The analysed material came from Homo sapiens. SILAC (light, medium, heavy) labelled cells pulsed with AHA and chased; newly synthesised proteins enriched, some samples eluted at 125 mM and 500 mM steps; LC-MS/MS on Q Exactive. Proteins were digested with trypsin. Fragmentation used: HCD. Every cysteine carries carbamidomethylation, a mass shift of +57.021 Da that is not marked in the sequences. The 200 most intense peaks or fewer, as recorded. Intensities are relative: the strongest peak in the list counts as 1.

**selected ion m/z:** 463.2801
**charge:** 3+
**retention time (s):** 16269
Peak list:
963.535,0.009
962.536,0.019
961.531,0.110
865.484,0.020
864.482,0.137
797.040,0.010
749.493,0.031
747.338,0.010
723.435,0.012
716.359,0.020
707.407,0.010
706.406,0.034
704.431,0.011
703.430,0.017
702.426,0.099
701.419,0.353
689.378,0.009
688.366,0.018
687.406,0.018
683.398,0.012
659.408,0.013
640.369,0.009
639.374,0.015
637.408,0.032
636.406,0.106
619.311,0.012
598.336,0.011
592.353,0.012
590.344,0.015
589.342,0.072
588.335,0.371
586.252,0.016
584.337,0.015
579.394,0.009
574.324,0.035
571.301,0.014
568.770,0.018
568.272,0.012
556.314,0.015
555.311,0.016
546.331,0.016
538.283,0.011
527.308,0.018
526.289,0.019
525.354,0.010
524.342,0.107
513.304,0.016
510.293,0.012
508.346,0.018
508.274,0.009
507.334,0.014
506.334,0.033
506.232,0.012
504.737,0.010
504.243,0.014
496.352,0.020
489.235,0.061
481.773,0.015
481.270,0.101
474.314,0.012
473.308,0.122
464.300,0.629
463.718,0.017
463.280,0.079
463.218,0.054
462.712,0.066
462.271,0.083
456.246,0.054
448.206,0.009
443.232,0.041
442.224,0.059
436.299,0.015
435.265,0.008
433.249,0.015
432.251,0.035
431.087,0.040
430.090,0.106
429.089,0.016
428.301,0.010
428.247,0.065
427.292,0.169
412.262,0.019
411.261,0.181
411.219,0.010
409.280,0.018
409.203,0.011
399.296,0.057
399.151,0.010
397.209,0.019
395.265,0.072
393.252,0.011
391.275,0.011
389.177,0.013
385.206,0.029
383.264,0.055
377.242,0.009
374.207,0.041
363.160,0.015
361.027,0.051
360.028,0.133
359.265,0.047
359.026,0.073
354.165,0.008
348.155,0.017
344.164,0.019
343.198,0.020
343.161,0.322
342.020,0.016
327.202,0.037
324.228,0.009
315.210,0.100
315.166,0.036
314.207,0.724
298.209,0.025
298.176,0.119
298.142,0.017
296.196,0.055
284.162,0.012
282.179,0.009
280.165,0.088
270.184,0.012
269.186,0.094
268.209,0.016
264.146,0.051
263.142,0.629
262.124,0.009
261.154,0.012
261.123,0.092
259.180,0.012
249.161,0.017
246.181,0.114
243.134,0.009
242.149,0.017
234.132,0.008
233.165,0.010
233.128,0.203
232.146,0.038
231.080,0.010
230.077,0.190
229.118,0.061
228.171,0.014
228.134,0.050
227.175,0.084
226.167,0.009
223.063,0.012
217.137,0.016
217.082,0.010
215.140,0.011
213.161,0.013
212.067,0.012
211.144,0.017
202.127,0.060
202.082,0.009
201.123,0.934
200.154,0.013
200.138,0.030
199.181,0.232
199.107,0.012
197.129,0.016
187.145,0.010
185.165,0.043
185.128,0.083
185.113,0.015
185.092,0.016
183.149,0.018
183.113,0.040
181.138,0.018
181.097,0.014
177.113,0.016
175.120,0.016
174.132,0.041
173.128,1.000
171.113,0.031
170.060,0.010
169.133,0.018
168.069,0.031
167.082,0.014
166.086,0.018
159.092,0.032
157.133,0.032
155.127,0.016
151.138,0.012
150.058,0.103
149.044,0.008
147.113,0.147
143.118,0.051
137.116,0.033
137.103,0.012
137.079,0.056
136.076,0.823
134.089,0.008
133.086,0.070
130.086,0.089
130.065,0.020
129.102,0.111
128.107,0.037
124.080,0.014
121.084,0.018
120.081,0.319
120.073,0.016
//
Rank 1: SLLIPYLDNLVK
Probability correct: 0.99
Mods: none; Chemical formula: C66H110N14O18; Explained intensity: 61%; Bond coverage: 10 of 11; Measured neutral mass: 1386.818 Da; Residues whose order the peaks leave open: S1-L2
Annotated peaks:
- y1-H2O, 129.102
- y1-NH3, 130.086
- immonium Y, 136.076
- immonium Y M+1, 137.079
- y1, 147.113
- a2, 173.128
- a2 M+1, 174.132
- b2-H2O, 183.113
- int. IP-CO, 183.149
- int. LV-CO, 185.165
- int. LL-CO, 199.181
- int. NL-CO, 200.138
- b2, 201.123
- int. DN-CO, 202.082
- b2 M+1, 202.127
- int. IP, 211.144
- int. LV, 213.161
- int. LL, 227.175
- int. NL, 228.134
- y2-H2O, 228.171
- int. LD, 229.118
- int. DN, 230.077
- int. DN M+1, 231.080
- int. PY-CO, 233.128
- int. PY-CO M+1, 234.132
- y2, 246.181
- int. PY, 261.123
- int. PY M+1, 262.124
- b3-H2O, 296.196
- b3, 314.207
- b3 M+1, 315.210
- int. LIP, 324.228
- int. NLV, 327.202
- int. LDN, 343.161
- int. LDN M+1, 344.164
- y3, 359.265
- int. IPY, 374.207
- a4, 399.296
- b4-H2O, 409.280
- b4, 427.292
- int. LDNL, 456.246
- parent 3+, 463.280
- y4, 473.308
- y4 M+1, 474.314
- y8 2+, 481.270
- y8 2+ M+1, 481.773
- int. PYLD, 489.235
- a5, 496.352
- b5-H2O, 506.334
- b5-H2O M+1, 507.334
- b5, 524.342
- y5, 588.335
- y5 M+1, 589.342
- y5 M+2, 590.344
- a6, 659.408
- b6, 687.406
- y6, 701.419
- y6 M+1, 702.426
- y6 M+2, 703.430
- y6 M+3, 704.431
- int. PYLDNL, 716.359
- y7, 864.482
- y7 M+1, 865.484
- y8, 961.531
- y8 M+1, 962.536
- y8 M+2, 963.535